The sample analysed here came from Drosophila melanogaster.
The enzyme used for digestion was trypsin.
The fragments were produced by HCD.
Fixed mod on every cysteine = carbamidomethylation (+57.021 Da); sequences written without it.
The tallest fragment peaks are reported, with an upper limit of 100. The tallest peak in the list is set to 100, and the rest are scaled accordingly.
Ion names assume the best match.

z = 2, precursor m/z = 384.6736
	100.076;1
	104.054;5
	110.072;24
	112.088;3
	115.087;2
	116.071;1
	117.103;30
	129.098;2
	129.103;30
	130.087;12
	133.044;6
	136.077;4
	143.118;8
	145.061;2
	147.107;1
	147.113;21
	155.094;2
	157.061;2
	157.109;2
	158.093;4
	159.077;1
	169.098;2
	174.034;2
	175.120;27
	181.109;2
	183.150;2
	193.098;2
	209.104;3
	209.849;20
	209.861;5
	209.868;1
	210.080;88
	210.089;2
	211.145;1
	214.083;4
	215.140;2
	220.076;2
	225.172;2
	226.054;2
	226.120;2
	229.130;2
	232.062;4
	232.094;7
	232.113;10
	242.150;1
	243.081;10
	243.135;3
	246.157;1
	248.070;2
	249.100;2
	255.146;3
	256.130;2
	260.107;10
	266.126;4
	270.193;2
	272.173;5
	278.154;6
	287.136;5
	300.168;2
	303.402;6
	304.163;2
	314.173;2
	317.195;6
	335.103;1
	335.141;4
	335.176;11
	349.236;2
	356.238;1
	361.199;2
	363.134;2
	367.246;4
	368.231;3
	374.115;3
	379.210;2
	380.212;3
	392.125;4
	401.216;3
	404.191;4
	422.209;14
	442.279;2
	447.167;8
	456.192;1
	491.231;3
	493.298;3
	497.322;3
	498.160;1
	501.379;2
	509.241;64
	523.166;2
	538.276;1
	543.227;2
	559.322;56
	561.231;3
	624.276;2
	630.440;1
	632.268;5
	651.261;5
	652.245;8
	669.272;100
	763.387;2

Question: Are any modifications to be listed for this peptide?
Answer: No modifications to list.

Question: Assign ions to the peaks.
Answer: 669.27 is y6, 509.24 is y5, 129.10 is y1-H2O, 147.11 is y1, 422.21 is y4, 130.09 is y1-NH3, 335.18 is y3, 232.11 is a2, 260.11 is b2, 652.25 is y6-NH3, 232.09 is internal-SSG, 133.04 is immonium C(cam), 278.15 is y2, 651.26 is y6-H2O, 104.05 is immonium M, 392.13 is internal-CSSG, 335.14 is y6^2, 214.08 is internal-SSG-H2O, 491.23 is y5-H2O, 363.13 is internal-SSGM, 335.10 is internal-CSS

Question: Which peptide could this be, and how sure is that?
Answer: {"VCSSGMK": "99%"}

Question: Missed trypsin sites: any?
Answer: It has none.

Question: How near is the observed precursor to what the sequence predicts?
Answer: The calculated value is m/z 384.6726, and the resulting error is +2.7 ppm.

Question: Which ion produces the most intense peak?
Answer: The ion y6 gives the peak at m/z 669.272; it corresponds to the last 6 residues (CSSGMK), charge 1+.